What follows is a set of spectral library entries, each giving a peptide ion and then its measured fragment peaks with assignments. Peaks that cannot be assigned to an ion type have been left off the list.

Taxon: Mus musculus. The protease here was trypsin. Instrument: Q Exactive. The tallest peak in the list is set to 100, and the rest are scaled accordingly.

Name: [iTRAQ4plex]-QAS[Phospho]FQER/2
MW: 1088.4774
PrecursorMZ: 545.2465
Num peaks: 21
101.071 8 Imm-Q
102.055 12 Imm-E
112.087 26 Imm-R-NH3
120.081 8 Imm-F
145.109 36 tag ion
157.109 4 y1-H2O
158.092 27 y1-NH3
175.119 100 y1
245.173 8 a1
273.168 17 b1
287.135 9 y2-NH3
304.162 4 y2
413.227 14 b3-H3PO4
432.219 3 y3
496.257 43 prec-H3PO4^2
560.296 11 b4-H3PO4
579.290 14 y4
648.311 17 y5-H3PO4
688.352 11 b5-H3PO4
719.347 43 y6-H3PO4
817.394 7 b6-H3PO4
Reliability: 99%

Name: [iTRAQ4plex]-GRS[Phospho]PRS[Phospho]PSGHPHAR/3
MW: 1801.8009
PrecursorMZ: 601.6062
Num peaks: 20
110.072 55 Imm-H
112.087 39 Imm-R-NH3
158.092 15 y1-NH3
175.119 91 y1
246.156 11 y2
340.709 10 b5-H3PO4^2
358.232 19 b2
383.217 14 y3
424.207 33 b6-H3PO4^2
427.254 68 b3-H3PO4
463.242 21 y4-NH3
480.268 93 y4
568.948 32 prec-H3PO4^3
590.809 43 y11-H3PO4^2
674.353 23 y6
761.379 14 y7
840.424 12 y8-H2O
841.412 14 y8-NH3
858.433 100 y8
927.458 23 y9-H3PO4
Reliability: 99%